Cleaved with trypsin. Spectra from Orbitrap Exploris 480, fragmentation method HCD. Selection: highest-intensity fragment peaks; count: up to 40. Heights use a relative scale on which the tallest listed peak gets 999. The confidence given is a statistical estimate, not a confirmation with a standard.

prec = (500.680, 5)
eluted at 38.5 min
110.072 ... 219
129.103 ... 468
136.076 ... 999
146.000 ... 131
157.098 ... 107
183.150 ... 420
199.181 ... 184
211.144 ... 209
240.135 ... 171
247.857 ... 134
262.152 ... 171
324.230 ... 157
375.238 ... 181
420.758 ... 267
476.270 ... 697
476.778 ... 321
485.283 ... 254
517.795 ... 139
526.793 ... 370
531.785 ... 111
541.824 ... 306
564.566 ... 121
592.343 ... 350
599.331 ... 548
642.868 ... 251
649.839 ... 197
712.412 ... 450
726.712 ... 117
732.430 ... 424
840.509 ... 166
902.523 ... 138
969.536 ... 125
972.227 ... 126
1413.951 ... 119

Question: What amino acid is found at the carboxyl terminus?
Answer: R (arginine).

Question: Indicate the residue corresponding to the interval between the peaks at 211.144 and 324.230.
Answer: The step is 113.086; leucine or isoleucine (L/I) has residue mass 113.084 and matches it.

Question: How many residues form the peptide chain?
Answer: 21 residues long.

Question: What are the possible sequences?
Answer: PLILVHYDTYTTIEKISHLSR (prob. 99%)

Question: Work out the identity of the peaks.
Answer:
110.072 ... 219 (imm. H)
129.103 ... 468 (?)
136.076 ... 999 (imm. Y)
146.000 ... 131 (?)
157.098 ... 107 (?)
183.150 ... 420 (a(2))
199.181 ... 184 (?)
211.144 ... 209 (b(2))
240.135 ... 171 (?)
247.857 ... 134 (?)
262.152 ... 171 (y(2))
324.230 ... 157 (b(3))
375.238 ... 181 (y(3))
420.758 ... 267 (y(7)^2)
476.270 ... 697 (b(8)^2)
476.778 ... 321 (?)
485.283 ... 254 (y(8)^2)
517.795 ... 139 (b(9)-18^2)
526.793 ... 370 (b(9)^2)
531.785 ... 111 (?)
541.824 ... 306 (y(9)^2)
564.566 ... 121 (?)
592.343 ... 350 (y(10)^2)
599.331 ... 548 (y(5))
642.868 ... 251 (y(11)^2)
649.839 ... 197 (b(11)-18^2)
712.412 ... 450 (y(6))
726.712 ... 117 (?)
732.430 ... 424 (?)
840.509 ... 166 (y(7))
902.523 ... 138 (?)
969.536 ... 125 (y(8))
972.227 ... 126 (?)
1413.951 ... 119 (?)

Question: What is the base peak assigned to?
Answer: The peak at m/z 136.076 is the ion imm. Y, which here means the immonium ion of tyrosine.